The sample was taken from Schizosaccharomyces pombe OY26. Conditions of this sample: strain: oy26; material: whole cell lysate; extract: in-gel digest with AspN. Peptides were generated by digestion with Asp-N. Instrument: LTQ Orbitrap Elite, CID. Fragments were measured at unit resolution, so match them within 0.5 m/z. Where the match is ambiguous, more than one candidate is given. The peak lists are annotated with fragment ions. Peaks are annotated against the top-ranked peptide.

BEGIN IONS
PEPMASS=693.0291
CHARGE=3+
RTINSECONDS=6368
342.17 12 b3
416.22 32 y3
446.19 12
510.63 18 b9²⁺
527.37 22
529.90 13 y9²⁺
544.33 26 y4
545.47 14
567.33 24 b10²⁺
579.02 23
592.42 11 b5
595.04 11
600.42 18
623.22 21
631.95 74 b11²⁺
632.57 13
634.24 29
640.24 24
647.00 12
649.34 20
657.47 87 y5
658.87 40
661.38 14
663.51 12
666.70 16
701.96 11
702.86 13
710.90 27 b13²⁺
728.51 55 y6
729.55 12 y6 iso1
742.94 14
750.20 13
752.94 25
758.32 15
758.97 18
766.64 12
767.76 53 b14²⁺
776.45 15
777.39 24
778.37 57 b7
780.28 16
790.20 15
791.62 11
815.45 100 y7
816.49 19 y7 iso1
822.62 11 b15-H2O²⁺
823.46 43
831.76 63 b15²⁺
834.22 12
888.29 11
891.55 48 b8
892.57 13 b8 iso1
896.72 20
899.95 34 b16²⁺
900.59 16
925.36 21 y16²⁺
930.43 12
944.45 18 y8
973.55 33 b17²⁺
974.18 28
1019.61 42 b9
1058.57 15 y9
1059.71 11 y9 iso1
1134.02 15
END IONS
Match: DIIHIGELQNESALQHFI [high]
Modified residues: none
Mass error: +0.7 ppm
Cleavages seen: 14 of 17
Protein match: 26S proteasome regulatory subunit rpn10 (rpn10, O94444)
Protein positions: 140-157
Protein's organism: Schizosaccharomyces pombe
Measured neutral mass: 2076.065 Da
Residues the ladder does not order: D1-I2, H4-I5, G6-E7